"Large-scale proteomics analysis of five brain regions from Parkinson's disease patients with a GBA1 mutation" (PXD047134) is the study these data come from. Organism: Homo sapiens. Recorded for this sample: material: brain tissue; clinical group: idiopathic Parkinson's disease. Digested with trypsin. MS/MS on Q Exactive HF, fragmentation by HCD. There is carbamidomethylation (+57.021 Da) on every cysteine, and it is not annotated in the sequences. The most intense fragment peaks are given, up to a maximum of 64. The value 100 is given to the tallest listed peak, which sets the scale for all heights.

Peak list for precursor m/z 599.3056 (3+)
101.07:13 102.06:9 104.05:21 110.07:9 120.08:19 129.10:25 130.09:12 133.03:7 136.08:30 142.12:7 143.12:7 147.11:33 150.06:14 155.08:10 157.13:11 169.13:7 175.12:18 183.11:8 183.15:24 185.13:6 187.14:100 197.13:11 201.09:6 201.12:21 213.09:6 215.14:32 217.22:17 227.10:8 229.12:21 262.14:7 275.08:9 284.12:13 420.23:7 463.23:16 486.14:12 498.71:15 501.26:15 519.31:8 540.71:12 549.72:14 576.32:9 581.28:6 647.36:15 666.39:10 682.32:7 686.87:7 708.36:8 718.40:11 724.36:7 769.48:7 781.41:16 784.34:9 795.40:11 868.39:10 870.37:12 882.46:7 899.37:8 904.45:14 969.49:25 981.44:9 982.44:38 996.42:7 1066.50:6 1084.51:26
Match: LPGQEGAAAPGEAGAVCLK
Probability: 90%
Mods: only the fixed ones
Formula: C76H126N22O26S
Protein: G protein-regulated inducer of neurite outgrowth 1 (GPRIN1, Q7Z2K8)
Species: Homo sapiens
Observed mass: 1794.895 Da
Peaks accounted for: 101.07 = imm. Q | 102.06 = imm. E | 129.10 = y(1)-H2O | 130.09 = y(1)-NH3 | 147.11 = y(1) | 183.15 = a(2) | 420.23 = y(3) | 501.26 = y(10) 2+ | 519.31 = y(4) | 647.36 = y(6) | 718.40 = y(7) | 724.36 = b(8) | 795.40 = b(9) | 904.45 = y(9)